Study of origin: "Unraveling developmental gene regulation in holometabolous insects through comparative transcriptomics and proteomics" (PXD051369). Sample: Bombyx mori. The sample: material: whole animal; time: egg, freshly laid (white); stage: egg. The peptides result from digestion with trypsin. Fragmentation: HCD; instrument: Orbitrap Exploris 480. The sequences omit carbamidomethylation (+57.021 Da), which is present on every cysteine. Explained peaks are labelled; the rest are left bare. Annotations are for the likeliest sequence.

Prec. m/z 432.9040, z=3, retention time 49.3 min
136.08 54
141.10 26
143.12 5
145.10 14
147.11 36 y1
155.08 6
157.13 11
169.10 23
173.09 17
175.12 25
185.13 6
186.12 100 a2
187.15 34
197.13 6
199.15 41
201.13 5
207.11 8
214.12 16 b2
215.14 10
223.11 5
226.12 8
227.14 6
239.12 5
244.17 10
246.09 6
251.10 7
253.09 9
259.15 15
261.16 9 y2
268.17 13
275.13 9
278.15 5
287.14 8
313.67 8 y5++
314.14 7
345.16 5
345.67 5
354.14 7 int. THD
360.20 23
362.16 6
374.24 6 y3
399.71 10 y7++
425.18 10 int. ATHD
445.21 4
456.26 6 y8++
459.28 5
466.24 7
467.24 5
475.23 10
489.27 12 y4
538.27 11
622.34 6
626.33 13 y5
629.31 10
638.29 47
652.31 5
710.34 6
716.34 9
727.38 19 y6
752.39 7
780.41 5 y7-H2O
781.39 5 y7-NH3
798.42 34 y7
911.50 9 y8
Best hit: NVATIATHDLNK, probability 0.99
PTMs: none | Theoretical neutral mass: 1295.6834 Da | Bonds covered: 9 of 11 | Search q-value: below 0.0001